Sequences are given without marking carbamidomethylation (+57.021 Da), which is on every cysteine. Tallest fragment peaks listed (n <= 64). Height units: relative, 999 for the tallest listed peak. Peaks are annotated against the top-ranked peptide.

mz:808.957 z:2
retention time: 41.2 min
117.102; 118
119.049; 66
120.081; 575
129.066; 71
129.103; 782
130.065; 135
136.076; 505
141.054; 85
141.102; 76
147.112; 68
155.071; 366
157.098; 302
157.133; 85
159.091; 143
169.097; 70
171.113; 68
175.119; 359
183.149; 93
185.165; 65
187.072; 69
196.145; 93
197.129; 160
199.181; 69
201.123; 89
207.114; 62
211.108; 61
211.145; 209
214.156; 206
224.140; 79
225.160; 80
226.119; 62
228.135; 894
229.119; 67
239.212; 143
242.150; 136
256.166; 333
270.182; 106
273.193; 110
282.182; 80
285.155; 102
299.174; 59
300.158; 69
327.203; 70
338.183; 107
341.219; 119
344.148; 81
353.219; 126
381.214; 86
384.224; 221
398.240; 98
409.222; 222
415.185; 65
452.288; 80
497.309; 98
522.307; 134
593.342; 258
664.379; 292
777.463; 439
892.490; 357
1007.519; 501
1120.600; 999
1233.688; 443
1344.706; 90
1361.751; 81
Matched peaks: 129.103 (a2), 136.076 (imm. Y), 157.098 (b2), 175.119 (y1), 201.123 (int(LD-CO)), 214.156 (int(QI-CO)), 228.135 (int(VQ)), 229.119 (int(LD)), 242.150 (int(QI)), 256.166 (b3), 300.158 (int(DLA)), 327.203 (int(VVQ)), 338.183 (y2), 341.219 (int(VQI)), 344.148 (int(LDD)), 384.224 (b4), 409.222 (y3), 415.185 (int(DDLA)), 497.309 (b5), 522.307 (y4), 593.342 (y5), 664.379 (y6), 777.463 (y7), 892.490 (y8), 1007.519 (y9), 1120.600 (y10), 1233.688 (y11), 1361.751 (y12)
Interpretation: GVVQILDDLAALAYR
Confidence in the match: 99%
Mods: none | Molecular formula: C73H121N19O22 | Calculated mass: 1615.8934 Da | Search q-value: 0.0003 | Taxon: Nitrospira moscoviensis

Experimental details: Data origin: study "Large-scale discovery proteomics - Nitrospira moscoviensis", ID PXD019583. The sample was sourced from Nitrospira moscoviensis. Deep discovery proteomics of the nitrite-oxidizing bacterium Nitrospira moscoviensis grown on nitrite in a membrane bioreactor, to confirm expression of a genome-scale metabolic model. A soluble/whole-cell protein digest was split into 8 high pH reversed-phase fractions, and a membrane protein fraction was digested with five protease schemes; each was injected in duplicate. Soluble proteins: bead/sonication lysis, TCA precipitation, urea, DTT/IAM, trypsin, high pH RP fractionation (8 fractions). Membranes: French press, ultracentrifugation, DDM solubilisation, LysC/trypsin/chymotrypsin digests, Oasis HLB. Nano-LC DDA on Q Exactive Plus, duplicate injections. Conditions of this sample: strain: M-1; genome: NZ_CP011801.1; material: cells; medium: NOB mineral salts medium with nitrite; setting: membrane bioreactor, steady state; extract: membrane protein fraction (DDM solubilised). Digestion enzyme: trypsin.